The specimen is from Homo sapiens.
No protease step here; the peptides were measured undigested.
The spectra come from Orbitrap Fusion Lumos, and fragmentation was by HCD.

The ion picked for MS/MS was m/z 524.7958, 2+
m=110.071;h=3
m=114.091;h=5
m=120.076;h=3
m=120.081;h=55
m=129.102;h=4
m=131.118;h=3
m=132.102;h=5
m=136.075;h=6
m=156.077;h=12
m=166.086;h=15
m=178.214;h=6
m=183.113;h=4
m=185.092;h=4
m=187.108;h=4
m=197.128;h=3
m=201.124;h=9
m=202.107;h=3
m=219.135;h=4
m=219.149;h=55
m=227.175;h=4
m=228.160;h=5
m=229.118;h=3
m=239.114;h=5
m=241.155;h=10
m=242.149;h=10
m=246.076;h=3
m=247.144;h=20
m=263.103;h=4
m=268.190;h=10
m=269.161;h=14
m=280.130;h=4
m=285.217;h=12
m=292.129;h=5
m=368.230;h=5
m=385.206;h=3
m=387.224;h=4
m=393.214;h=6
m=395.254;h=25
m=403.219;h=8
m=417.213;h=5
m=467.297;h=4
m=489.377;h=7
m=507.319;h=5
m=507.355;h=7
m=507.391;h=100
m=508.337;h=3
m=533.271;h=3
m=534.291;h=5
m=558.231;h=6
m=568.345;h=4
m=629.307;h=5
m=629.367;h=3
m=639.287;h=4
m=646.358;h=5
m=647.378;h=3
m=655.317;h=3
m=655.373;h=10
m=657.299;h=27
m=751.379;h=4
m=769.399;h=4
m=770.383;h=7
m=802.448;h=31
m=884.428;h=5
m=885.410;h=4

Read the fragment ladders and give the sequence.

Since the precursor at m/z 524.7958 has charge 2+, its neutral mass is 1047.577 Da.

We read the y series from the C-terminus, starting from water plus a proton (19.018):
y1 156.077: +137.059 = H
y2 269.161: +113.084 = L/I
y3 368.230: +99.069 = V
y4 467.297: +99.067 = V
y5 568.345: +101.048 = T
y6 655.373: +87.028 = S
y7 802.448: +147.075 = F
The whole peptide (MH+) lies 246.14 above the last y ion, matching a gap (could be F + V, in either order)

So far the sequence reads [gap 246.14]FSTVVLH, with masses in place of the unread parts. L = Leu or Ile.

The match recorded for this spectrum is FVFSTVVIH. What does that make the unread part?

FV weighs 246.137, for the gap of 246.14.
Its calculated mass is 1047.575 Da, and the precursor gives 1047.577.

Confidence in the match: 0.99
Fragment matches: 110.071 = imm H | 120.081 = imm F | 156.077 = y1 | 219.149 = a2 | 247.144 = b2 | 269.161 = y2 | 368.230 = y3 | 387.224 = STVV internal | 467.297 = y4 | 568.345 = y5 | 655.373 = y6 | 802.448 = y7